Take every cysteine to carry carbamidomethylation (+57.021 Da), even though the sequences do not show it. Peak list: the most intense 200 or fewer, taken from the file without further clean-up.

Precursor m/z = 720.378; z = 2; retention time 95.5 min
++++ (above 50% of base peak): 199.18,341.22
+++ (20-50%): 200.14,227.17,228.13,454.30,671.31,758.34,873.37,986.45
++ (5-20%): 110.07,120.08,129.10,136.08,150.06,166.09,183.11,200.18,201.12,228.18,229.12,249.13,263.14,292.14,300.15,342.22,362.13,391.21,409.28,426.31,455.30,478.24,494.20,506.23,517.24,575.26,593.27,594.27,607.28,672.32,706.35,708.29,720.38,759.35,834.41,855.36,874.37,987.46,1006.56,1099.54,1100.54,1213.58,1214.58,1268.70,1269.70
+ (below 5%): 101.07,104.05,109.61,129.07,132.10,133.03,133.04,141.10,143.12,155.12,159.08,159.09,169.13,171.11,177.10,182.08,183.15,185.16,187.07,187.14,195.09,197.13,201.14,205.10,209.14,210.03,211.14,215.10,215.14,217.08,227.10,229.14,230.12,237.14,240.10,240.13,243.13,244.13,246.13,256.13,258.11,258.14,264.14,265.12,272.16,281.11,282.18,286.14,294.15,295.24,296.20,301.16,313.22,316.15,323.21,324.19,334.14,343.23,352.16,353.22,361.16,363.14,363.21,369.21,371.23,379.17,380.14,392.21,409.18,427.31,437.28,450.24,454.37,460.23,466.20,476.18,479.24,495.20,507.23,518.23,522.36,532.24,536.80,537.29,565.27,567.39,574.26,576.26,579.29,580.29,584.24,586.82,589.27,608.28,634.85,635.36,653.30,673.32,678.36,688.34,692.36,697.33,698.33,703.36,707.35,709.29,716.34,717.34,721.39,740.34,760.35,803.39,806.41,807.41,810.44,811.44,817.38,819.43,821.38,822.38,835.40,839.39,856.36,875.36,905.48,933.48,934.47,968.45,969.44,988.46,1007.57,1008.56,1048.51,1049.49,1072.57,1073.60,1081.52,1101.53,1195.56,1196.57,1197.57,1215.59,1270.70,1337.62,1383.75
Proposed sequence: LINLIDSPGHVDF [very high, 99%]
Mods: none
Chemical formula: C66H102N16O20
Theoretical neutral mass: 1438.7456 Da
Share of listed intensity explained: 64%
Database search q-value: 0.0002
Measured neutral mass: 1438.741 Da
Peaks accounted for: 110.07 (imm(H)), 120.08 (imm(F)), 166.09 (y1), 195.09 (internal-GH), 199.18 (a2), 200.14 (internal-IN-CO), 200.18 (a2+i), 201.12 (internal-ID-CO), 201.14 (internal-IN-CO+i), 209.14 (internal-HV-CO), 215.10 (internal-VD), 227.17 (b2), 228.13 (internal-IN), 228.18 (b2+i), 229.12 (internal-ID), 229.14 (internal-IN+i), 230.12 (internal-ID+i), 237.14 (internal-HV), 281.11 (y2), 292.14 (internal-PGH), 294.15 (internal-GHV), 313.22 (a3), 316.15 (internal-IDS), 323.21 (b3-H2O), 324.19 (b3-NH3), 341.22 (b3), 342.22 (b3+i), 343.23 (b3+2i), 352.16 (internal-HVD), 379.17 (internal-SPGH), 391.21 (internal-PGHV), 392.21 (internal-PGHV+i), 409.18 (internal-GHVD), 426.31 (a4), 427.31 (a4+i), 437.28 (b4-NH3), 454.30 (b4), 455.30 (b4+i), 506.23 (internal-PGHVD), 507.23 (internal-PGHVD+i), 517.24 (y4), 567.39 (b5), 574.26 (y5), 653.30 (y6-H2O), 671.31 (y6), 672.32 (y6+i), 673.32 (y6+2i), 720.38 (prec^2), 740.34 (y7-H2O), 758.34 (y7), 759.35 (y7+i), 760.35 (y7+2i), 855.36 (y8-H2O), 856.36 (y8-H2O+i), 873.37 (y8), 874.37 (y8+i), 968.45 (y9-H2O), 986.45 (y9), 987.46 (y9+i), 988.46 (y9+2i), 1099.54 (y10), 1100.54 (y10+i), 1195.56 (y11-H2O), 1213.58 (y11), 1214.58 (y11+i), 1215.59 (y11+2i)

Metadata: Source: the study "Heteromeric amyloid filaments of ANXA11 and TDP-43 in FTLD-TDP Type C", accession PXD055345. Origin (species): Homo sapiens. Sample details: material: prefrontal cortex, sarkosyl-insoluble filament extract; clinical group: FTLD-TDP type C; extract: sarkosyl-insoluble, chymotrypsin digest; fraction: 4. The protease here was chymotrypsin. Recorded with HCD fragmentation (instrument: Q Exactive Plus).